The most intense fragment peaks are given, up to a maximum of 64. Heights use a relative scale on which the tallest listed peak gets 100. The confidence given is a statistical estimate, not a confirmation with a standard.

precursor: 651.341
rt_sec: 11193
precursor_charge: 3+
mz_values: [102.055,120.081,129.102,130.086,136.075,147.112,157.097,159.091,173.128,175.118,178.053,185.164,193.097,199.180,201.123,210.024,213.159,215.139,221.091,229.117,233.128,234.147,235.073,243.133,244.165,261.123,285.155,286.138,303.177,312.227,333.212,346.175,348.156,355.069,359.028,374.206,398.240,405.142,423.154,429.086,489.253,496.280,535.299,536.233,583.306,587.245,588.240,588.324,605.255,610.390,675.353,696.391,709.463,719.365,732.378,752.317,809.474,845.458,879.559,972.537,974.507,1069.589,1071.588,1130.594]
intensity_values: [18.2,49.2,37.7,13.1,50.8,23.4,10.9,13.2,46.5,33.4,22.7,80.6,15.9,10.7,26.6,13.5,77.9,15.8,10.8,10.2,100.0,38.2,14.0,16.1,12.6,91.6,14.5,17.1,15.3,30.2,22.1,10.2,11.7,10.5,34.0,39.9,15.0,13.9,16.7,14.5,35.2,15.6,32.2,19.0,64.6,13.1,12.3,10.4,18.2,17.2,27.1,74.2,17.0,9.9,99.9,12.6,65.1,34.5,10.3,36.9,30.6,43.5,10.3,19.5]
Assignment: TSSM[Oxidation]IFSIPYIISYVSK, probability 0.99
PTMs: oxidation on M4
Formula: C91H142N18O27S
Theoretical neutral mass: 1951.0013 Da
Matched intensity: 36%
Cleavages seen: 11 of 16
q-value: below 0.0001
Precursor neutral mass: 1951.001 Da
Order not fixed by the main ion series: T1-M4, F6-I8
Interpreted peaks: 696.391 is y6, 809.474 is y7, 583.306 is y5, 136.075 is immonium Y, 120.081 is immonium F, 1069.589 is y9, 374.206 is int IPY, 234.147 is y2, 129.102 is y1-H2O, 972.537 is y8, 535.299 is y9++, 147.112 is y1, 333.212 is y3, 536.233 is b5, 423.154 is b4, 496.280 is y4, 405.142 is b4-H2O, 130.086 is y1-NH3, 348.156 is int SM[Oxidation]I
Another precursor seems to contribute: LVVIGAGVIGVELGSVWQR/3 at m/z 651.38, with 175.118 is y1, 213.159 is b2, 303.177 is y2, 312.227 is b3, 489.253 is y3, 588.324 is y4, 610.390 is b7, 675.353 is y5, 709.463 is b8, 732.378 is y6, 845.458 is y7, 879.559 is b10, 974.507 is y8, 1130.594 is y10

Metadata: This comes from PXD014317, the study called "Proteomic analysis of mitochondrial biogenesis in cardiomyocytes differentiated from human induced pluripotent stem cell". The study's record names Homo sapiens and Mus musculus. Conditions of this sample: material: heart; time: adult (90 days); extract: mitochondria-enriched protein extract. Peptides were generated by digestion with trypsin. MS/MS acquired on Q Exactive.